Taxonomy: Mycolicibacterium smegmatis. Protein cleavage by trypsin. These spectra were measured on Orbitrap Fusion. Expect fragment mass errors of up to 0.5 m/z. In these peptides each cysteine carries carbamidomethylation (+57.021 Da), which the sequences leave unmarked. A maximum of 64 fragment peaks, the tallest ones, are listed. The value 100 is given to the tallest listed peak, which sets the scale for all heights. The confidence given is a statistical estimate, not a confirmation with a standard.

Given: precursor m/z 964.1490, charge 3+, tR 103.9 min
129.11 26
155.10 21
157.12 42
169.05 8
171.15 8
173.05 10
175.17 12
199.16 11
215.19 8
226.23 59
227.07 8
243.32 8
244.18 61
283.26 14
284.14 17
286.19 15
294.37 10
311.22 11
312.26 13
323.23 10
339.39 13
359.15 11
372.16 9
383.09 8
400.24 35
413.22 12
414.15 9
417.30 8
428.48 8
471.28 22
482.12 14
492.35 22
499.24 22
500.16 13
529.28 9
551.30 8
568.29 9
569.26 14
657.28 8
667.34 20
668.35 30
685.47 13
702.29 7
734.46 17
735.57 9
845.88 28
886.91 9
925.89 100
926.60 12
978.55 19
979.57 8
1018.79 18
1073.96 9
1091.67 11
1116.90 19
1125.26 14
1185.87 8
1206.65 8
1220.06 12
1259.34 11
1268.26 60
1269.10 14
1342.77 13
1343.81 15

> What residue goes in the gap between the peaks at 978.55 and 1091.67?
Observed difference: 113.12. Matching residue: leucine or isoleucine (L/I). Residue mass: 113.08.

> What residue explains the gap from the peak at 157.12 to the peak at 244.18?
The gap is 87.06, which matches serine (S), residue mass 87.03.

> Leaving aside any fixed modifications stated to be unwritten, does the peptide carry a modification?
No, nothing to report.

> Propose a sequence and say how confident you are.
1. GVSLPGMNVSVPAMSEKDIEDLEFAVR, 99%

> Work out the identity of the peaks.
y1 at 175.17, y4 at 492.35, y5(2+) at 311.22, y6 at 734.46, y8 at 978.55, y9 at 1091.67, y10 at 1206.65, y16(2+) at 925.89, y18(2+) at 1018.79, y20(2+) at 1125.26, b2 at 157.12, b3 at 244.18, b9(2+) at 428.48, b3-18 at 226.23, a2 at 129.11, y6+i at 735.57, y8+i at 979.57

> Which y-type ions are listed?
y1, y4, y5, y6, y8, y9, y10, y16, y18 and y20.